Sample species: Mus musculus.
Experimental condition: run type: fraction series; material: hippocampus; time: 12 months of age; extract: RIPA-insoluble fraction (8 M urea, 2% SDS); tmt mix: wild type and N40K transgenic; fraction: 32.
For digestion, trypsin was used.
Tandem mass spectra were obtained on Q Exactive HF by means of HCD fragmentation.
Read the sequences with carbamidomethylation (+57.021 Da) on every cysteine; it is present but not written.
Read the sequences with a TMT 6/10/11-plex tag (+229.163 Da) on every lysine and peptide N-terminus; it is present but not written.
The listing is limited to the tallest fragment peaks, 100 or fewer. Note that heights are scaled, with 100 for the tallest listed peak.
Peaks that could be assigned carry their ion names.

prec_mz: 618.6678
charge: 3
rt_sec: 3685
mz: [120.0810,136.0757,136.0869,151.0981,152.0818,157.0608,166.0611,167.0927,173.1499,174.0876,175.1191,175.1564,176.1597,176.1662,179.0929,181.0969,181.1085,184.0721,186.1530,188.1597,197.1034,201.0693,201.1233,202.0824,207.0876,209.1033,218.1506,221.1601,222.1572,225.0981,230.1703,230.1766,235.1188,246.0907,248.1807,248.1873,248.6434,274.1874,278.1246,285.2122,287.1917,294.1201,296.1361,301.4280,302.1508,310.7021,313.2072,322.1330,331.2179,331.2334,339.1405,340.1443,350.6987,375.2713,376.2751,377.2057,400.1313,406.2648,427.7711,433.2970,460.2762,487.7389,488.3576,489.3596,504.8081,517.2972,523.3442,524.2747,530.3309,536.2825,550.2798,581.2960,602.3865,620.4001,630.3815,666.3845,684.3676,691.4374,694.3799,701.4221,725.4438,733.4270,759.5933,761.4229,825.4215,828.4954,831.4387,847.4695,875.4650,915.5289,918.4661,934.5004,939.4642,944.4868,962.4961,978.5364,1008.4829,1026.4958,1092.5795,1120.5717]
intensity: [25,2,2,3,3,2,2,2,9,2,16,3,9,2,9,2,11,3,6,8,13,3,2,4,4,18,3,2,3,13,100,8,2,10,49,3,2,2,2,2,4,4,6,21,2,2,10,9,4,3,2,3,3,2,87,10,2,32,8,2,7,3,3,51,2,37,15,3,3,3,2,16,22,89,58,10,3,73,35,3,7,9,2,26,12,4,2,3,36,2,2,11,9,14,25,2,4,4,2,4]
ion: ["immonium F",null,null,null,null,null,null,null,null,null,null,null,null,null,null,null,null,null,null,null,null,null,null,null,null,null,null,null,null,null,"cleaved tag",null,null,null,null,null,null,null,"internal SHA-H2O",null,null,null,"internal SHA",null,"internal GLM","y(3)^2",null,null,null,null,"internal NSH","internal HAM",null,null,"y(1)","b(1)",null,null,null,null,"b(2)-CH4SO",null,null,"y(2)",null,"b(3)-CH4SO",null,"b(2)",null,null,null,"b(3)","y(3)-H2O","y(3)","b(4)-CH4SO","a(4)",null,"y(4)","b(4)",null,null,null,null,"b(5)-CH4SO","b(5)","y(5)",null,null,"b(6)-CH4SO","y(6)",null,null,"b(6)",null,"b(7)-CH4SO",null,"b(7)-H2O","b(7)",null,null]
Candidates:
#1 M(+15.99)FGLMNSHAMLK (99%)
Formula: C76[13C]8H138N18[15N]2O20S3 | Residues the ladder does not order: none